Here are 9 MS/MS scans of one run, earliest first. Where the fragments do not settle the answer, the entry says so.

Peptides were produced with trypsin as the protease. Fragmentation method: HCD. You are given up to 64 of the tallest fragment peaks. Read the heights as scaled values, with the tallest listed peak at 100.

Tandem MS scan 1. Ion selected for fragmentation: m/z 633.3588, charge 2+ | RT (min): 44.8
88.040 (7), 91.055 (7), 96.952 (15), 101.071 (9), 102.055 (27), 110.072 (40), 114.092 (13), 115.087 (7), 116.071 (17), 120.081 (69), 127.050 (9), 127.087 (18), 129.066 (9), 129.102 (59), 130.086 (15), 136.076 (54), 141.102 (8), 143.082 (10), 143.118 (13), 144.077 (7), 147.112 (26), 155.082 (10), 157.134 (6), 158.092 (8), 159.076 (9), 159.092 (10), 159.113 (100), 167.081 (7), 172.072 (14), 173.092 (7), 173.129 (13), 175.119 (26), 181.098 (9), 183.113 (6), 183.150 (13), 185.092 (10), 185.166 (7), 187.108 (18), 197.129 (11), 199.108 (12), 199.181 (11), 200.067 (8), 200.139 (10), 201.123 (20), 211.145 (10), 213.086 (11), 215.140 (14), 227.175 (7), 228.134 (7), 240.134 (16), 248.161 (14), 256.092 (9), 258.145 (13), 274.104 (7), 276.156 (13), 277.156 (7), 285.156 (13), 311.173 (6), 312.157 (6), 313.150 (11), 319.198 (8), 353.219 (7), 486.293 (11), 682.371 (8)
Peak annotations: 129.102 [y1-H2O]; 130.086 [y1-NH3]; 136.076 [imm Y]; 147.112 [y1]; 159.113 [a2]; 187.108 [b2]; 248.161 [y2]; 285.156 [int GNL]; 319.198 [y3]; 682.371 [y6]
Best match: SVGNLIYTVATK
Assignment confidence: strong
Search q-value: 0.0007

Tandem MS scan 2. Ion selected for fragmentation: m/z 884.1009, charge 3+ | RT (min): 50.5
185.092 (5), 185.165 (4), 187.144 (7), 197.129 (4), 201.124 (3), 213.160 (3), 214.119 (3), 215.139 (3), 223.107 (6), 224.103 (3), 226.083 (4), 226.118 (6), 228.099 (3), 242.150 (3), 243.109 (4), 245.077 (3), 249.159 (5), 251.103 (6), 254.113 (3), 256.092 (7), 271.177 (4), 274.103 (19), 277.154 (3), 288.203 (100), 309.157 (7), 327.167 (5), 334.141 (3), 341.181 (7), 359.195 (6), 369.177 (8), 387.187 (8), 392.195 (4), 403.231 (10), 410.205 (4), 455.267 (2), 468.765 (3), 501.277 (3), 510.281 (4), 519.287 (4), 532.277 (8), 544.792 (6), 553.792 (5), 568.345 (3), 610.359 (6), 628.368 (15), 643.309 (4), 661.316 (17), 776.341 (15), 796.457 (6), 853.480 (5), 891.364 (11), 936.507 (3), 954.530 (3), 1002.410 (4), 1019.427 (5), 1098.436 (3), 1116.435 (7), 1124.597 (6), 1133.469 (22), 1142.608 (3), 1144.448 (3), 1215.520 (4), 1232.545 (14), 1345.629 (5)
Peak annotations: 185.165 [int LV-CO]; 187.144 [int TI-CO]; 197.129 [int TI-H2O]; 213.160 [int LV]; 214.119 [int VN]; 215.139 [int TI]; 223.107 [int SY-CO]; 226.118 [int PAG]; 243.109 [int NQ]; 245.077 [int DE]; 249.159 [int YL-CO]; 251.103 [int SY]; 256.092 [b3-H2O]; 271.177 [y2-NH3]; 274.103 [b3]; 277.154 [int YL]; 288.203 [y2]; 327.167 [int PAGT]; 359.195 [a4]; 369.177 [b4-H2O]; 387.187 [b4]; 403.231 [y3]; 468.765 [b10-H2O(2+)]; 519.287 [b11-H2O(2+)]; 532.277 [y4]; 610.359 [b6-H2O]; 628.368 [b6]; 643.309 [y5-H2O]; 661.316 [y5]; 776.341 [y6]; 796.457 [b8]; 853.480 [b9]; 891.364 [y7]; 936.507 [b10-H2O]; 954.530 [b10]; 1002.410 [y8-NH3]; 1019.427 [y8]; 1116.435 [y9-NH3]; 1124.597 [b12-H2O]; 1133.469 [y9]; 1142.608 [b12]; 1215.520 [y10-NH3]; 1232.545 [y10]; 1345.629 [y11]
Best match: GDTIKIPAGTTSYLVNQDDEEDLR
Assignment confidence: weak
Runners-up: GDTIKLPAGTTSYLVNQDDEEDLR [weak]
I/L variants: identical fragment masses.

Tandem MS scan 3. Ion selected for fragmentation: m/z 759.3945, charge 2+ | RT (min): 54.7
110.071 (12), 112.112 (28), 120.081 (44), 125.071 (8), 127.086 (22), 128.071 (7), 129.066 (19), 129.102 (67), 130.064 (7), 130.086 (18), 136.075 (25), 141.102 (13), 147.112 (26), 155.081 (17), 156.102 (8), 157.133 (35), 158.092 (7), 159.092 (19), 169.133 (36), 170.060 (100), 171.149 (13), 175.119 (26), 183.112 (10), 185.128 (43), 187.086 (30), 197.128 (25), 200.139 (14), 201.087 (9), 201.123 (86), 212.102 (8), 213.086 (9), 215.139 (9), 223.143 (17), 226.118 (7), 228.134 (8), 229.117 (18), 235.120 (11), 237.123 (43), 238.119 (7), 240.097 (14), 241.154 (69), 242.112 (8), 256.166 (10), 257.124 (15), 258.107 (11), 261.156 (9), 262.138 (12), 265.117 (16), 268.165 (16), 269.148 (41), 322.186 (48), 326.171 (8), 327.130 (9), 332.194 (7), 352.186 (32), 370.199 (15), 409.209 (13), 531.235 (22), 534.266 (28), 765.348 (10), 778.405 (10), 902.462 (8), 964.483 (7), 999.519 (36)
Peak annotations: 120.081 [imm F]; 129.102 [y1-H2O]; 130.086 [y1-NH3]; 147.112 [y1]; 157.133 [a2]; 185.128 [b2]; 256.166 [b3]; 261.156 [y3]; 332.194 [y4]
Best match: ALAEPVESLFEAGGK
Assignment confidence: strong
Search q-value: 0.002

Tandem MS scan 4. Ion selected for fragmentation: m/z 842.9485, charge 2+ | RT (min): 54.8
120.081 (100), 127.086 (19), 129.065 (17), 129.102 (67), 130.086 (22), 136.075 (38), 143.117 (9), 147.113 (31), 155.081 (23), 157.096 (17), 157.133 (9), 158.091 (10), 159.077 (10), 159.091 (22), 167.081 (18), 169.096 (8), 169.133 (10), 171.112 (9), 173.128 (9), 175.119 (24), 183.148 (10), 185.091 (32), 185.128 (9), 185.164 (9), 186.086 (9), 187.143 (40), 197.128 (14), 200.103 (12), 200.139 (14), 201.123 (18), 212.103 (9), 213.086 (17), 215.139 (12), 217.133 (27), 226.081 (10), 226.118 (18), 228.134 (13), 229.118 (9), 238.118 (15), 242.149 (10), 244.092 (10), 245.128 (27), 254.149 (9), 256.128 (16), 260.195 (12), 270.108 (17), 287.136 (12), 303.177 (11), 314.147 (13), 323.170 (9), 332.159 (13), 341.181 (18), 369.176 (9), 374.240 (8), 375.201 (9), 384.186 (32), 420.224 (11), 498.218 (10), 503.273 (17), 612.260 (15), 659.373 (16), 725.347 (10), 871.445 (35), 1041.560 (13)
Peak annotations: 120.081 [imm F]; 129.102 [y1-H2O]; 130.086 [y1-NH3]; 147.113 [y1]; 217.133 [a2]; 238.118 [int PSA-H2O]; 245.128 [b2]; 256.128 [int PSA]; 260.195 [y2]; 270.108 [int PDG]; 287.136 [int SAQ]; 314.147 [b3-H2O]; 332.159 [b3]; 369.176 [int PDGV]; 374.240 [y3]; 384.186 [int PSAQ]; 498.218 [int PDGVE]; 503.273 [y4]; 612.260 [int PDGVEN]; 659.373 [y6]; 871.445 [y8]; 1041.560 [y10]
Best match: FPSAQLGLPDGVENLK
Assignment confidence: very strong
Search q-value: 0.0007

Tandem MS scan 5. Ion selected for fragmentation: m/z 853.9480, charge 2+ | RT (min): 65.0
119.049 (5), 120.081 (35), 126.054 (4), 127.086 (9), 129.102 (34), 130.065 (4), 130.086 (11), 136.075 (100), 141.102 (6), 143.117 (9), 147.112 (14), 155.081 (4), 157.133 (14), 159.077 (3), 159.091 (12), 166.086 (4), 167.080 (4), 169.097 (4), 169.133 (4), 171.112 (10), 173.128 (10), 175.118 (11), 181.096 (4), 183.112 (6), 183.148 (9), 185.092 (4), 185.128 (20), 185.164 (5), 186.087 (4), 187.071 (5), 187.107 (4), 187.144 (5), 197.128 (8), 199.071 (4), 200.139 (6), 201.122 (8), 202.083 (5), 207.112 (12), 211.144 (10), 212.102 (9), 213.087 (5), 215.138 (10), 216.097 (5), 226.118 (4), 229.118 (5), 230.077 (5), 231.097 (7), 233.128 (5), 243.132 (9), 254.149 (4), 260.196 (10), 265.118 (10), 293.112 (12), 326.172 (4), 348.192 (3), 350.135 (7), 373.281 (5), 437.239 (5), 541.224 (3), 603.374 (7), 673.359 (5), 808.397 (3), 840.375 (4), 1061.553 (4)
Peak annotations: 129.102 [y1-H2O]; 130.086 [y1-NH3]; 136.075 [imm Y]; 147.112 [y1]; 157.133 [a2]; 185.128 [b2]; 260.196 [y2]; 348.192 [b3]; 350.135 [int YEG]; 373.281 [y3]; 603.374 [y5]
Best match: LAYEGLENDVTEILK
Assignment confidence: strong
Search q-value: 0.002

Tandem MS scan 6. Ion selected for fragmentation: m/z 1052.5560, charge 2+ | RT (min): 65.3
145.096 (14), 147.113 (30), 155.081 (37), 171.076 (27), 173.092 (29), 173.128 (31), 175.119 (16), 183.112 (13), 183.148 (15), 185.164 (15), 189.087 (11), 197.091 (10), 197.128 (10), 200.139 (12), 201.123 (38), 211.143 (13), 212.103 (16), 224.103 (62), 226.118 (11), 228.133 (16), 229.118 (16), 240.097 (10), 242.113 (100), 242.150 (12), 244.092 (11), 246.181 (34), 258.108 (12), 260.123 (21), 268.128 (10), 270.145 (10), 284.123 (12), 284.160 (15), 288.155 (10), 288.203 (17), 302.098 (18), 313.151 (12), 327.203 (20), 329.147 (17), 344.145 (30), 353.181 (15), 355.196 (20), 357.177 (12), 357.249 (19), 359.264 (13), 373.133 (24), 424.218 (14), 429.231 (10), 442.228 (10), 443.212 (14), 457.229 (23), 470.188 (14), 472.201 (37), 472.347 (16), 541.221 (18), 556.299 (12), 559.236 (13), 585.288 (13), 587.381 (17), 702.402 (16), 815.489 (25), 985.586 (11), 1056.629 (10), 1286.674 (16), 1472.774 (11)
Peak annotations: 145.096 [a2]; 147.113 [y1]; 155.081 [b2-H2O]; 173.092 [b2]; 242.113 [b3-H2O]; 242.150 [int AAV]; 246.181 [y2]; 258.108 [int DAA]; 260.123 [b3]; 270.145 [int SLS-H2O]; 288.155 [int SLS]; 302.098 [int DDA]; 344.145 [int IDD]; 355.196 [b4-H2O]; 357.177 [int DAAV]; 359.264 [y3]; 373.133 [int DDAA]; 442.228 [b5-H2O]; 443.212 [int VIDD]; 457.229 [int IDDL]; 472.347 [y4]; 587.381 [y5]; 702.402 [y6]; 815.489 [y7]; 985.586 [y9]; 1056.629 [y10]; 1286.674 [y12]; 1472.774 [y14]
Best match: ATSLSTASVDDAAVIDDLIVK
Assignment confidence: very strong
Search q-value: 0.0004

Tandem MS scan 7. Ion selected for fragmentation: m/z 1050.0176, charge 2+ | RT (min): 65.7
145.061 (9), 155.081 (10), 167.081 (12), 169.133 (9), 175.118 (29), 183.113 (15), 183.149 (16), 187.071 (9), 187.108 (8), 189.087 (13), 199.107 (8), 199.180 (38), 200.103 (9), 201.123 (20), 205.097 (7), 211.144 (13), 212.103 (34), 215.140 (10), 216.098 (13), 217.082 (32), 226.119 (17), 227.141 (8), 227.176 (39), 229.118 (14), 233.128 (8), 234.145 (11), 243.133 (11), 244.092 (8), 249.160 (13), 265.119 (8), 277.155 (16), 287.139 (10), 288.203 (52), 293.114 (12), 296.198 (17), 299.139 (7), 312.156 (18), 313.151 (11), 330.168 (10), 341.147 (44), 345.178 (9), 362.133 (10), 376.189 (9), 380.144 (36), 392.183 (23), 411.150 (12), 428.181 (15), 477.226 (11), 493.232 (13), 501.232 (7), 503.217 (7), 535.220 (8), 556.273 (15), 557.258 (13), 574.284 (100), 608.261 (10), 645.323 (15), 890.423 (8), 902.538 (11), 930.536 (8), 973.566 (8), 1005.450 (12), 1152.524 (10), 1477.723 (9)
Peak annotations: 199.180 [a2]; 227.176 [b2]; 234.145 [y2]; 296.198 [b3-H2O]; 312.156 [int LSE-H2O]; 330.168 [int LSE]; 341.147 [int PNE]; 345.178 [y3-H2O]; 362.133 [int SEY-H2O]; 376.189 [int DLF]; 380.144 [int SEY]; 392.183 [int YLD]; 428.181 [int PNES]; 493.232 [int LSEY]; 556.273 [y5-H2O]; 557.258 [y5-NH3]; 574.284 [y5]; 645.323 [y6]; 890.423 [y9]; 1005.450 [y10]; 1152.524 [y11]
Best match: ILSEYLDLFDASSAPNESK
Assignment confidence: strong
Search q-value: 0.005

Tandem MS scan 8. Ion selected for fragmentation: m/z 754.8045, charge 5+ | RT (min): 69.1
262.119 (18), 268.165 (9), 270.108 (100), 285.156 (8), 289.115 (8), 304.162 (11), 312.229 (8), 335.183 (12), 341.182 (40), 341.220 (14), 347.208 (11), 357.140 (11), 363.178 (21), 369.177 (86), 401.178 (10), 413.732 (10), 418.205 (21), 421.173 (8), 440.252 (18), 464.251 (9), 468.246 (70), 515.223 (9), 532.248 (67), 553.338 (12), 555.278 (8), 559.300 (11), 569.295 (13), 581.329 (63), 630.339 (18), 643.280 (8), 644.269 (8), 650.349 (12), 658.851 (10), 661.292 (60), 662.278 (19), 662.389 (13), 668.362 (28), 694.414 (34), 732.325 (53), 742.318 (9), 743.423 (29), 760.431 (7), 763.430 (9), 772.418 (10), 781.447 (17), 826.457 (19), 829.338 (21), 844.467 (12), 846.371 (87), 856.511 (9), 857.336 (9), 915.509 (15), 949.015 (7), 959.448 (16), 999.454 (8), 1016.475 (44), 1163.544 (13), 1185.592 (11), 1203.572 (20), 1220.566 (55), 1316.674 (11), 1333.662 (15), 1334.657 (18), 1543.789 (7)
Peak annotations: 262.119 [int GFG]; 268.165 [int PVA]; 270.108 [int PGD]; 285.156 [int GIN]; 289.115 [int SSN]; 304.162 [y2]; 312.229 [int VVI]; 341.220 [int LNL]; 357.140 [int SPGD]; 363.178 [int PAGH]; 369.177 [int PGDV]; 401.178 [y3-NH3]; 418.205 [y3]; 468.246 [int PGDVV]; 515.223 [y4-NH3]; 532.248 [y4]; 553.338 [int PVAITA]; 559.300 [int PAGHPV]; 569.295 [b6]; 581.329 [int PGDVVI]; 643.280 [y5-H2O]; 644.269 [y5-NH3]; 650.349 [b7-H2O]; 661.292 [y5]; 668.362 [b7]; 732.325 [y6]; 763.430 [b8-H2O]; 781.447 [b8]; 829.338 [y7-NH3]; 846.371 [y7]; 959.448 [y8]; 999.454 [y9-NH3]; 1016.475 [y9]; 1163.544 [y10]; 1220.566 [y11]; 1333.662 [y12]; 1334.657 [y12 iso1]
Best match: LSPGDVVIIPAGHPVAITASSNLNLLGFGINAENNER
Assignment confidence: strong
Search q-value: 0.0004

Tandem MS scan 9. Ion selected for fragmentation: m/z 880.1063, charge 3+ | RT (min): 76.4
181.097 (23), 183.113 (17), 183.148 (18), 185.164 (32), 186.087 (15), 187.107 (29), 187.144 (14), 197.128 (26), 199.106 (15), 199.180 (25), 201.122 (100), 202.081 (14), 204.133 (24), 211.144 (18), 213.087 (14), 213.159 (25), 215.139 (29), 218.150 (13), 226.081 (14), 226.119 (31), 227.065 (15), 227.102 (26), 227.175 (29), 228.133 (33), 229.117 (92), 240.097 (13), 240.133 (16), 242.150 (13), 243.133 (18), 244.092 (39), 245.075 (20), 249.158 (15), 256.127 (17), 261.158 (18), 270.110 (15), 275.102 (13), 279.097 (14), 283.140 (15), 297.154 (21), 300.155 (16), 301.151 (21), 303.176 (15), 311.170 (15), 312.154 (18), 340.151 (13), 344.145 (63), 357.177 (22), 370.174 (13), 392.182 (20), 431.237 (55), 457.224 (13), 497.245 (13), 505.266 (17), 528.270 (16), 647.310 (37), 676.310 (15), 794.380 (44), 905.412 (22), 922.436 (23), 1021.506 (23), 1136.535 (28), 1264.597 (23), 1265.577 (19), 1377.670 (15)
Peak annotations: 201.122 [a2]; 229.117 [b2]; 283.140 [int NSV-H2O]; 301.151 [int NSV]; 303.176 [y2]; 344.145 [b3]; 357.177 [int IQD]; 392.182 [int DLY]; 431.237 [y3]; 457.224 [b4]; 505.266 [int LYDL]; 647.310 [y5]; 794.380 [y6]; 905.412 [y7-NH3]; 922.436 [y7]; 1021.506 [y8]; 1136.535 [y9]; 1264.597 [y10]; 1377.670 [y11]
Best match: VEDLYDLINSVIQDVQFTDQQR
Assignment confidence: very strong
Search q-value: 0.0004